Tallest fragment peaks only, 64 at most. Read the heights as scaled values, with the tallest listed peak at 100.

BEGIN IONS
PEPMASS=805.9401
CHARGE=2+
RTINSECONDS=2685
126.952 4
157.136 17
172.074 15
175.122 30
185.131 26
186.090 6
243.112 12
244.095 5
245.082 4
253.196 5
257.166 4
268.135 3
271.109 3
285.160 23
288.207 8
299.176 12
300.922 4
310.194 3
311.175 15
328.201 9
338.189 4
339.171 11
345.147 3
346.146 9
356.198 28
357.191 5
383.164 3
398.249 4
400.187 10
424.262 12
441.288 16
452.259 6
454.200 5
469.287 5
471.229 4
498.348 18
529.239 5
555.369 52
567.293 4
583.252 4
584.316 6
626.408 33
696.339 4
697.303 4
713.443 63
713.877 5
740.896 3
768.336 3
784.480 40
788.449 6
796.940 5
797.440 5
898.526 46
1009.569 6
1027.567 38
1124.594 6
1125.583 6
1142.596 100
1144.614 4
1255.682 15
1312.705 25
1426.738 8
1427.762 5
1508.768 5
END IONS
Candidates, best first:
- IANGLDENASAGPLIR (99%)
Chemical formula: C68H115N21O24
Intensity explained: 83%
Bond coverage: 13 of 15
Assignments:
a2: 157.14
int(NG): 172.07
y1: 175.12
b2: 185.13
int(AN): 186.09
int(ANG): 243.11
int(EN): 244.10
int(DE): 245.08
int(NGL): 285.16
y2: 288.21
b3: 299.18
a4: 328.20
b4-H2O: 338.19
b4-NH3: 339.17
b4: 356.20
int(NGLD): 400.19
a5: 441.29
b5-NH3: 452.26
b5: 469.29
y4: 498.35
y5: 555.37
b6: 584.32
y6: 626.41
y7: 713.44
y14++: 713.88
y8: 784.48
prec-H2O++: 796.94
prec-H2O++ 13C: 797.44
y9: 898.53
y10: 1027.57
y11-H2O: 1124.59
y11: 1142.60
y12: 1255.68
y13: 1312.71
y14: 1426.74

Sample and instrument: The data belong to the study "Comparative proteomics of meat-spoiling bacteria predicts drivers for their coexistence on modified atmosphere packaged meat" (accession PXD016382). Sample conditions: material: bacterial cells; medium: meat simulation medium; time: exponential growth phase. enzyme=trypsin. The peptide ions were fragmented by HCD; the mass spectrometer was Q Exactive HF-X.